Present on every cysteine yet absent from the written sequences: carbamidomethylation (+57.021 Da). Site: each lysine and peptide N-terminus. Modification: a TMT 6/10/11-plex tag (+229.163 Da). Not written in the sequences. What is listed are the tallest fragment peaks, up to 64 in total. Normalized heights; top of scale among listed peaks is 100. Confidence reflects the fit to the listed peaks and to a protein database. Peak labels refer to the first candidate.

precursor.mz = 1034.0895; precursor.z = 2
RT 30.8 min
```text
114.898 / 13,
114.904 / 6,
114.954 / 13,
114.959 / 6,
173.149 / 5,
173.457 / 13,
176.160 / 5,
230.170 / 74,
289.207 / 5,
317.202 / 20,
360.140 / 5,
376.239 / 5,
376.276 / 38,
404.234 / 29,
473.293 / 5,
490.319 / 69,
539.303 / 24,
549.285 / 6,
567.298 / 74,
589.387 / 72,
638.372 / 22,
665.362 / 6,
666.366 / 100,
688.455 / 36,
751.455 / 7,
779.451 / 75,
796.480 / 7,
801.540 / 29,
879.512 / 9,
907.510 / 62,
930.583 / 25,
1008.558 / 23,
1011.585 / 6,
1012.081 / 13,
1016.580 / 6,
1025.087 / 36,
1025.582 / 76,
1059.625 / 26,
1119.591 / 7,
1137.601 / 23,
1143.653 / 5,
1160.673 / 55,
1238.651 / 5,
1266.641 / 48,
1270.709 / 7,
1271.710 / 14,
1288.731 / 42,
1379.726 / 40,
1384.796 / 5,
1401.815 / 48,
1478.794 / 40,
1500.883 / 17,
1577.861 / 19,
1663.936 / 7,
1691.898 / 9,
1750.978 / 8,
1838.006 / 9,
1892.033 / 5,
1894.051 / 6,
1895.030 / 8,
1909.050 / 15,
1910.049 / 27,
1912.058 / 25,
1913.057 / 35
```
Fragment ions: 666.366: b4, 1025.582: p-NH3(2+), 779.451: b5, 230.170: tag ion, 567.298: b3, 589.387: y3, 490.319: y2, 907.510: b6, 1160.673: y8, 1266.641: b9, 1401.815: y10, 1288.731: y9, 1379.726: b10, 1478.794: b11, 376.276: y1, 1025.087: p-H2O(2+), 688.455: y4, 801.540: y5, 404.234: b2, 1059.625: y7, 930.583: y6, 539.303: a3, 1008.558: b7, 1137.601: b8, 638.372: a4, 317.202: b1, 1577.861: b12, 1500.883: y11, 1271.710: y9-NH3, 879.512: a6, 1691.898: b13, 1750.978: y13, 1663.936: y12, 1270.709: y9-H2O, 751.455: a5, 1119.591: b8-H2O, 549.285: b3-H2O, 473.293: y2-NH3, 1384.796: y10-NH3, 289.207: a1, 376.239: a2, 1238.651: a9, 360.140: int(TEE), 1143.653: y8-NH3
Match: SSYVLQTEELVVNK
Certainty: near certain
Mods: only the fixed ones; Molecular formula: C87[13C]8H157N19[15N]2O29; Calculated monoisotopic mass: 2066.1665 Da; Bond coverage: 13 of 13; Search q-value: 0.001; Source protein: Semenogelin-2 (SEMG2, Q02383); Position in protein: 192-205; Termini: one end was not made by the enzyme; Stretches of unproven order: none

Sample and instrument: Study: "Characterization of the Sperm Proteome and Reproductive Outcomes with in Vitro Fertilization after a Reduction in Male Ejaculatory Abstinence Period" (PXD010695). Sampled organism(s): Homo sapiens. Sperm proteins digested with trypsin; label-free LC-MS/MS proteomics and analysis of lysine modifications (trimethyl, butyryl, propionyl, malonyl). Conditions of this sample: material: sperm from semen; clinical group: normal. Protease: trypsin. The mass spectrometer used was Orbitrap Fusion, with HCD as the fragmentation method.